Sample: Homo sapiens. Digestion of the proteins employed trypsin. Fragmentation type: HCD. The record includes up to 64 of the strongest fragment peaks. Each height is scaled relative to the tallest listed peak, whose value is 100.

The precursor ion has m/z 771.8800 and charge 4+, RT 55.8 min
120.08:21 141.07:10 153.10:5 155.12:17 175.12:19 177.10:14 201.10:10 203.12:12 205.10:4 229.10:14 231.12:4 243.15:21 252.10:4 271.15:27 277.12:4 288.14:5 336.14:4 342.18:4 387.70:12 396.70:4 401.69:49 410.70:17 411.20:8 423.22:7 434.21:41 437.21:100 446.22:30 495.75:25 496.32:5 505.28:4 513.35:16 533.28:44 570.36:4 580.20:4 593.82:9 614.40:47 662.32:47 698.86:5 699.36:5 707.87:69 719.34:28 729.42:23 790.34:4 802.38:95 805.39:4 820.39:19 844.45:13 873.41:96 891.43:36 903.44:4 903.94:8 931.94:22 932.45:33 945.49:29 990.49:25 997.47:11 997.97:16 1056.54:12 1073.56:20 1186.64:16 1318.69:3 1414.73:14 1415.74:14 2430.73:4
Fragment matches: imm F at 120.08, y1 at 175.12, internal VMG at 288.14, internal MGF at 336.14, internal PML at 342.18, y4-NH3 at 496.32, y4 at 513.35, y10^2 at 593.82, y5 at 614.40, y12-H2O^2 at 698.86, y12-NH3^2 at 699.36, y12^2 at 707.87, y6 at 729.42, y7 at 844.45, y15^2 at 903.44, y15^2+i at 903.94, y16^2 at 931.94, y16^2+i at 932.45, y8 at 945.49, y17^2 at 997.47, y17^2+i at 997.97, y9-NH3 at 1056.54, y9 at 1073.56, y10 at 1186.64, y12 at 1414.73, y12+i at 1415.74
Candidate sequences: {"[Acetyl]-VMYVEGTAVVMGFEDPMLQTDDTPIKR": "high"}
Molecular formula: C135H214N32O44S3
Precursor mass error: +8.3 ppm
Matched intensity: 34%
Backbone bonds with an ion: 12 of 26
From protein: Ubiquitin carboxyl-terminal hydrolase MINDY-3 (MINDY3, Q9H8M7)
Residues: 397-423